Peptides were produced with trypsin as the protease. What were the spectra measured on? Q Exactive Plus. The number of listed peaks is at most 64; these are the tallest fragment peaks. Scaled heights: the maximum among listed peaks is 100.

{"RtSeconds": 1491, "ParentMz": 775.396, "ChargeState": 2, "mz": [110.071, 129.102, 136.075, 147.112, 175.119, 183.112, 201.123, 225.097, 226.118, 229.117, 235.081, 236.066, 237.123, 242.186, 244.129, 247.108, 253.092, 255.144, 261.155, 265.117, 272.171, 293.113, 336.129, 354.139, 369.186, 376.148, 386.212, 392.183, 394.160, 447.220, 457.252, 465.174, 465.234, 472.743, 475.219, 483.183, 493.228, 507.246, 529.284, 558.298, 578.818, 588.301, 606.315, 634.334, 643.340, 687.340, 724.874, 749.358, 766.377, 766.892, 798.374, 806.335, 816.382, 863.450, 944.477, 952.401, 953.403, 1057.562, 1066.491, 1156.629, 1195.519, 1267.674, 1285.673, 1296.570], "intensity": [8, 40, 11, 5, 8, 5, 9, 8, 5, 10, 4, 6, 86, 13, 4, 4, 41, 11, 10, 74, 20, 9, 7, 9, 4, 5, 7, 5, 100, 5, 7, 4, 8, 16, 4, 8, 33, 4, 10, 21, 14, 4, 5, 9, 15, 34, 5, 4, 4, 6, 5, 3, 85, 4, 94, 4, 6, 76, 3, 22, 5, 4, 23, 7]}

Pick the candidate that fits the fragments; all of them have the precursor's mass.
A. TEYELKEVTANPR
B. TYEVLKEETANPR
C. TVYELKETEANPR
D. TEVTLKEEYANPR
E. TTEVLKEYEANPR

B, that is, TYEVLKEETANPR.

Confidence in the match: almost certain
Fragment annotation:
mz,ion
394.160,b3
944.477,y8
237.123,a2
816.382,y7
1057.562,y9
265.117,b2
687.340,y6
493.228,b4
1285.673,y11
1156.629,y10
558.298,y5
272.171,y2
472.743,y8^2
643.340,y11^2
578.818,y10^2
242.186,LK internal
255.144,y2-17
136.075,Y immonium
229.117,EV internal
529.284,y9^2
293.113,YE internal
634.334,y11-18^2
201.123,EV-28 internal
175.119,y1
465.234,a4
457.252,y4
386.212,y3
376.148,b3-18
606.315,b5
392.183,YEV internal
724.874,y12^2
798.374,y7-18
863.450,b7
369.186,y3-17
475.219,b4-18
247.108,b2-18
588.301,b5-18
Likely also present: DHTEIFDENGENK (2+, m/z 774.33): y1 147.112, b2 253.092, y2 261.155, b3 354.139, y4 447.220, b4 483.183, y8 952.401